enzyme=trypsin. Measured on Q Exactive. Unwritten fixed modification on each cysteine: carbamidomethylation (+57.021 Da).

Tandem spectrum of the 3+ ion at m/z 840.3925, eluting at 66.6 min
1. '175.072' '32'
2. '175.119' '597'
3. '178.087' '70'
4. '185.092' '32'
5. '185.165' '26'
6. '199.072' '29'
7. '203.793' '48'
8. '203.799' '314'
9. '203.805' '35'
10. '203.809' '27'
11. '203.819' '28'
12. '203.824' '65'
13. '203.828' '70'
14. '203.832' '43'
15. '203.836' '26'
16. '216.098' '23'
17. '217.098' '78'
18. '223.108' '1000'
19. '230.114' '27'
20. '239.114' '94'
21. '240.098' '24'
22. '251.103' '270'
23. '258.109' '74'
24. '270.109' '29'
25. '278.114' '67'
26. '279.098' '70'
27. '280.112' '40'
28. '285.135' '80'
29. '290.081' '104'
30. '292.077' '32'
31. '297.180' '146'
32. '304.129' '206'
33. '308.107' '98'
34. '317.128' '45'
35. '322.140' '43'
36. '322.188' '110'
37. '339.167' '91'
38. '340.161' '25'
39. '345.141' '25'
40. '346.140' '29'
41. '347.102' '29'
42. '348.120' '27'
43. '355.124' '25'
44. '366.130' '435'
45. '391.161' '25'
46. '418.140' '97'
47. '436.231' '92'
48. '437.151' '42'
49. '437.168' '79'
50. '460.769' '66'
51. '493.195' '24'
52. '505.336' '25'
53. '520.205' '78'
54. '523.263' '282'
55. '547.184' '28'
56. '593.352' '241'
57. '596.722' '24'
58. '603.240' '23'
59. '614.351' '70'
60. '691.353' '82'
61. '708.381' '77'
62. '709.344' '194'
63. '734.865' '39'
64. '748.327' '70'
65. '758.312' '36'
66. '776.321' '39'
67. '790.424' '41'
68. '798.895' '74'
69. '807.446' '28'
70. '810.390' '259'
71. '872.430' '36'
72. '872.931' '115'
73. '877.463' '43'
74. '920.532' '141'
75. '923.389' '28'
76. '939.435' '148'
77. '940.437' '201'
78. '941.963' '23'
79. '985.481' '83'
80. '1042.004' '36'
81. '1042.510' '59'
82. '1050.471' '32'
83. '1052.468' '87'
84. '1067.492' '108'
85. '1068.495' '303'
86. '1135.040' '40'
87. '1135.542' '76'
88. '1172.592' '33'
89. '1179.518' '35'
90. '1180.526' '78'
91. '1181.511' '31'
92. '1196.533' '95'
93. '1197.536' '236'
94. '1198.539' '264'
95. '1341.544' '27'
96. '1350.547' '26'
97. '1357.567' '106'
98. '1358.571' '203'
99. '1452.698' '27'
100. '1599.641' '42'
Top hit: SYDATTHFQTTCADIVDVYRR
Reliability: confident
Mods: only the fixed ones
Formula: C108H163N31O37S
Mass error: +0.4 ppm
Explained intensity: 41%
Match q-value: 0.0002
Residues the ladder does not order: S1-Y2, T5-H7, T10-D14, V18-R20
Explained peaks: 223.108 -> a2+ | 175.119 -> y1+ | 366.130 -> b3+ | 251.103 -> b2+ | 593.352 -> y4+ | 297.180 -> y4++ | 920.532 -> y7+ | 691.353 -> y5-NH3+ | 437.168 -> b4+ | 520.205 -> b5-H2O+ | 708.381 -> y5+ | 1135.542 -> y19++ M+1 | 798.895 -> y13++ | 748.327 -> a7+ | 460.769 -> y7++ | 1042.510 -> y17++ M+1 | 1599.641 -> b14+ | 790.424 -> y6-NH3+ | 1135.040 -> y19++ | 734.865 -> y12++ | 776.321 -> b7+ | 872.430 -> y14++ | 758.312 -> b7-H2O+ | 1042.004 -> y17++ | 347.102 -> int CAD | 923.389 -> b8+ | 807.446 -> y6+ | 348.120 -> b3-H2O+ | 340.161 -> int TTH